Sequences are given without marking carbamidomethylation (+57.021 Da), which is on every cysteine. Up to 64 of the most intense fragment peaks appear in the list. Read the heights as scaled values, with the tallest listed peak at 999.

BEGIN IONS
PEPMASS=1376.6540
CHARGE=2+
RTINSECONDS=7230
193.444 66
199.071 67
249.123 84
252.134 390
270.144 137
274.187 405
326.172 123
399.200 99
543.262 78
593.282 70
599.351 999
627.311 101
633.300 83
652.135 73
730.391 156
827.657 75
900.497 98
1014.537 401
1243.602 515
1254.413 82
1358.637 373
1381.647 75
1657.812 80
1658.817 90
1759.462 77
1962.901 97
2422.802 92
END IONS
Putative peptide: DIPATFFSSEWIDNDNGLMPVEVR
Match probability: 90%
Mass error: +3.1 ppm; Share of listed intensity explained: 79%; Residues the ladder does not order: D1-P3, A4-E10, W11-I12, N14-D15, G17-L18, P20-E22, V23-R24
Annotation: 249.12 is internal-TF | 252.13 is internal-PAT-H2O | 270.14 is internal-PAT | 274.19 is y2 | 326.17 is b3 | 599.35 is y5 | 627.31 is b6-H2O | 730.39 is y6 | 900.50 is y8 | 1014.54 is y9 | 1243.60 is y11 | 1358.64 is y12 | 1657.81 is y14 | 1658.82 is y14 isotope

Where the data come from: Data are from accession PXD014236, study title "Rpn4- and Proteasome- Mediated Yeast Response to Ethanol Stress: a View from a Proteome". The sample derives from Saccharomyces cerevisiae. Baker's yeast strains (wild type, RPN4 deletion, and reduced-proteasome PRE1 promoter mutant) were exposed briefly to ethanol. The proteomes were compared to see how the ubiquitin-proteasome system and Rpn4 shape the ethanol stress response. Conditions of this sample: medium: YPD. Digestion of the proteins employed trypsin. Analysis was carried out on Q Exactive HF.